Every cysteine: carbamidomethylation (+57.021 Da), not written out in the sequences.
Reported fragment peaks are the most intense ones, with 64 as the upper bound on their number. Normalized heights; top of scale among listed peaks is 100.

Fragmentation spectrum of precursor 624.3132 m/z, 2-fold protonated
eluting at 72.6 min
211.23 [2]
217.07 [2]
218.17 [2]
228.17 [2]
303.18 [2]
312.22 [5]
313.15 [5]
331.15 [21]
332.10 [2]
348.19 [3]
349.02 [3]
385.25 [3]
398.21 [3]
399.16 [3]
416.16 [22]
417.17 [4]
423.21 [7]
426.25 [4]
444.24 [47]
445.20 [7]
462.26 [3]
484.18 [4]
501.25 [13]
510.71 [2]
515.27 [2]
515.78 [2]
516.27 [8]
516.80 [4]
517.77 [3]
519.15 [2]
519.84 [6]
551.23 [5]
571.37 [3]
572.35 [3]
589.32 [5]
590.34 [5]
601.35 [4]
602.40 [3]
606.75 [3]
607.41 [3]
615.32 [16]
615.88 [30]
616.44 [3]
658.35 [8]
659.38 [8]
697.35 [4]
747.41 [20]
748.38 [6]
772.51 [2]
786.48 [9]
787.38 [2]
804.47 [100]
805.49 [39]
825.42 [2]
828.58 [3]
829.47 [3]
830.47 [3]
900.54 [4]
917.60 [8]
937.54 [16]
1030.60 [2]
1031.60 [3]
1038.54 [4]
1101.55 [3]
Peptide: DTNIGPVQFEK
Certainty: very strong, 99%
Molecular formula: C55H86N14O19; Precursor mass error: -6.0 ppm; From protein: ADF-H domain-containing protein (AB1Y20_016788, A0AB34IB35); Location: 213-223; Precursor neutral mass: 1246.612 Da; Order not fixed by the main ion series: D1-T2, P6-V7, F9-E10
Fragment annotation: [(804.47, "y7"), (444.24, "b4"), (805.49, "y7 iso1"), (416.16, "a4"), (331.15, "b3"), (747.41, "y6"), (615.32, "precursor-H2O++"), (501.25, "b5"), (786.48, "y7-H2O"), (516.27, "y9++"), (917.60, "y8"), (445.20, "b4 iso1"), (423.21, "y3"), (748.38, "y6 iso1"), (551.23, "y4"), (484.18, "b5-NH3"), (426.25, "b4-H2O"), (697.35, "b7"), (900.54, "y8-NH3"), (1031.60, "y9"), (1101.55, "b10"), (303.18, "a3"), (825.42, "b8"), (217.07, "b2")]

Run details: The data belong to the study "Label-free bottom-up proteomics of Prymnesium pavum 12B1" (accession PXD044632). Sampled organism(s): Prymnesium parvum. Sample details: strain: 12B1; material: lyophilized cell pellet; extract: tryptic peptides (urea/SDS lysate). Protease: trypsin. Peptides were fragmented with CID and the spectra were recorded on Orbitrap Fusion. Fragment m/z values are accurate only to about 0.5.